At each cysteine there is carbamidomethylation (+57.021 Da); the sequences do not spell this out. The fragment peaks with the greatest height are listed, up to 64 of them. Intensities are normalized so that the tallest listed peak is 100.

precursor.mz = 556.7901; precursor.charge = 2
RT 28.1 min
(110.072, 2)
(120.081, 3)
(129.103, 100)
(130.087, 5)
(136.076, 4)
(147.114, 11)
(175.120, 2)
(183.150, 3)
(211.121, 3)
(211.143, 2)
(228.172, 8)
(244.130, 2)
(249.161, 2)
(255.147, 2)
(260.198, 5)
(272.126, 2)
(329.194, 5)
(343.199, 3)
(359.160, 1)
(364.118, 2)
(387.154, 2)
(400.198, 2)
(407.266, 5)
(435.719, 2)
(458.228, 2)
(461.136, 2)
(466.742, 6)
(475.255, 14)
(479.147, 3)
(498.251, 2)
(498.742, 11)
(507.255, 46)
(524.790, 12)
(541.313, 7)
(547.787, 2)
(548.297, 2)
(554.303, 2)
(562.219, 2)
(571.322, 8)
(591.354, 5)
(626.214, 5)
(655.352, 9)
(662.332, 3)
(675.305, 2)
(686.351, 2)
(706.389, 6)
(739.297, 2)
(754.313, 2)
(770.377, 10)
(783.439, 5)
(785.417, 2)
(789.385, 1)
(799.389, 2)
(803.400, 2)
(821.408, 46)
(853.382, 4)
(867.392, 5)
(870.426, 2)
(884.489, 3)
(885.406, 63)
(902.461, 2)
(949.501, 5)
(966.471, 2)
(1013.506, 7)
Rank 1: VKDDTM(ox)FLK
Chance of being right: 99%
Modifications: oxidation on M6
Elemental formula: C49H81N11O16S
Calculated monoisotopic mass: 1111.5583 Da
Matched intensity: 81%
From protein: TNF receptor-associated factor 1 (TRAF1, Q13077)
Location: 401-409
Species: Homo sapiens
Measured neutral mass: 1111.566 Da
Order not shown by the fragments: none
Explained peaks: y1-H2O at 129.10 | y7 at 885.41 | y7-CH4SO at 821.41 | y8 2+ at 507.26 | y8-CH4SO 2+ at 475.26 | p-CH4SO 2+ at 524.79 | y1 at 147.11 | y8-NH3 2+ at 498.74 | y6 at 770.38 | y5 at 655.35 | b2 at 228.17 | y8 at 1013.51 | y7-H2O at 867.39 | y1-NH3 at 130.09 | y5-CH4SO at 591.35 | y8-CH4SO at 949.50 | y3 at 407.27 | y2 at 260.20 | b7 at 853.38 | b3 at 343.20 | internal DDTM(ox) at 479.15 | Imm-F at 120.08 | b2-NH3 at 211.14 | b8 at 966.47 | b8-CH4SO at 902.46 | p-H2O 2+ at 547.79 | b4 at 458.23 | y4 at 554.30 | internal KD at 244.13 | y8-H2O 2+ at 498.25 | internal DTM(ox) at 364.12 | internal KDD at 359.16 | b7-CH4SO at 789.39

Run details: In terms of species, the sample is from Homo sapiens. Precursors were fragmented using HCD.